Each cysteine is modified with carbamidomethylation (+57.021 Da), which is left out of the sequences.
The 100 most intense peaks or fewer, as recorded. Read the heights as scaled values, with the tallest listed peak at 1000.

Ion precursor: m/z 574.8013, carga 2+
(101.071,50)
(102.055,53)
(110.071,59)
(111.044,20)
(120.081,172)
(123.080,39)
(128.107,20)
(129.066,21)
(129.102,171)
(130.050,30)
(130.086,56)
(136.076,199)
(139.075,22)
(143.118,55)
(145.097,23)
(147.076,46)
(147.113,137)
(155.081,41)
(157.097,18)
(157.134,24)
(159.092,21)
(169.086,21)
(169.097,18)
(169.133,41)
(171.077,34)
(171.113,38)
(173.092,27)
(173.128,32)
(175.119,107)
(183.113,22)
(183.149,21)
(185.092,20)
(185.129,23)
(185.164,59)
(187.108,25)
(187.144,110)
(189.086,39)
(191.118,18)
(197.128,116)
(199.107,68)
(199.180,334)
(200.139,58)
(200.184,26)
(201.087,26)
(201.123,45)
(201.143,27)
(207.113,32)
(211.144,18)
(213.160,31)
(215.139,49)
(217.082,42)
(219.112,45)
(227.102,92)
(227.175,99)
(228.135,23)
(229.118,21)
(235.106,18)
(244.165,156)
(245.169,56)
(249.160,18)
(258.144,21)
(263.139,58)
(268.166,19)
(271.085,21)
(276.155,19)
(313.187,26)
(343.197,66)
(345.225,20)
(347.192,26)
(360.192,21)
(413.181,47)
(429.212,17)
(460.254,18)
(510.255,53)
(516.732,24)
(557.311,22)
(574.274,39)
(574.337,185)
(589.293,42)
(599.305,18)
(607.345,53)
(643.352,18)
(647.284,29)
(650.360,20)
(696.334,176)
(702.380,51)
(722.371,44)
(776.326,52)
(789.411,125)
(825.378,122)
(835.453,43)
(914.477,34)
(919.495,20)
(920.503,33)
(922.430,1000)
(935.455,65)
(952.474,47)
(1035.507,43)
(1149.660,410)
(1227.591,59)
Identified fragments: {"147.113": "y1 +K", "276.155": "y2 +E", "347.192": "y3 +A", "510.255": "y4 +Y", "696.334": "y5 +W", "825.378": "y6 +E", "922.430": "y7 +P", "1035.507": "y8 +L", "227.175": "b2 +LL", "129.102": "y1-H2O", "130.086": "y1-NH3", "258.144": "y2-H2O", "199.180": "a2", "413.181": "int(PEW)", "647.284": "int(PEWYA)", "776.326": "int(PEWYAE)", "102.055": "imm(E)", "136.076": "imm(Y)", "159.092": "imm(W)", "200.184": "a2 13C"}
Peptide matches:
1. LLPEWYAEK (99%)
PTMs: none
Theoretical neutral mass: 1147.5914 Da
Mass error: -2.9 ppm
Explained intensity: 41%
Bond coverage: 8 of 8
Stretches of unproven order: none

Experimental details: The sample was obtained from Nicotiana benthamiana. The enzyme used for digestion was trypsin. These are deconvoluted peaks, so an ion of higher charge, the precursor included, can appear at its 1+ m/z.